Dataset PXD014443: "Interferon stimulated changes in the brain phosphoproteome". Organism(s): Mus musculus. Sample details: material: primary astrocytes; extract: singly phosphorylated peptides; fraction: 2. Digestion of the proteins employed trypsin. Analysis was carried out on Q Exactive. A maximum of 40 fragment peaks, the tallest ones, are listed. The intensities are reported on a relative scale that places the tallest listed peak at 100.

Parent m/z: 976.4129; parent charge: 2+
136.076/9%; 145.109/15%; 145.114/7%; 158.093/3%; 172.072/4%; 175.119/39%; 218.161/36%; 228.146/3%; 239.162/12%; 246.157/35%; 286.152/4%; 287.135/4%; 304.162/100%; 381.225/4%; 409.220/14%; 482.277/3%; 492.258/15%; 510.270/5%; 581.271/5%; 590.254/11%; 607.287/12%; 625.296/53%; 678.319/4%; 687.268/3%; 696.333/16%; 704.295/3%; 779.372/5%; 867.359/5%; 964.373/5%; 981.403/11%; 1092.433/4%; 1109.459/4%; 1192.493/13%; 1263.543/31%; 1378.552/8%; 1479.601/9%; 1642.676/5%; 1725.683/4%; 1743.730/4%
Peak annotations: [(175.119, "y1 +R"), (304.162, "y2 +E"), (590.254, "y5 +GND"), (704.295, "y6 +N"), (867.359, "y7 +Y"), (981.403, "y8 +N"), (1109.459, "y9 +Q"), (246.157, "b1 +(+144.10)-T"), (409.220, "b2 +Y"), (510.270, "b3 +T"), (625.296, "b4 +D"), (696.333, "b5 +A"), (158.093, "y1-17"), (286.152, "y2-18"), (287.135, "y2-17"), (687.268, "y6-17"), (964.373, "y8-17"), (1092.433, "y9-17"), (1192.493, "y10-64"), (1263.543, "y11-64"), (1479.601, "y13-64"), (1642.676, "y14-64"), (492.258, "b3-18"), (607.287, "b4-18"), (678.319, "b5-18"), (779.372, "b6-64"), (218.161, "a1"), (381.225, "a2"), (482.277, "a3"), (172.072, "int. NG"), (136.076, "imm. Y"), (145.109, "intact tag")]
Match: (+144.10)-TYTDAM(+15.99)QNYNGNDER
Confidence: 0.99
Not ruled out: n/a
Mods: an iTRAQ 4-plex tag on the N-terminus and oxidation on M6
Chemical formula: C76[13C]3H118N23[15N]O32S
Theoretical neutral mass: 1950.8136 Da
Intensity explained: 92%
Bond coverage: 12 of 14
Neutral mass: 1950.811 Da
Order not fixed by the main ion series: G11-D13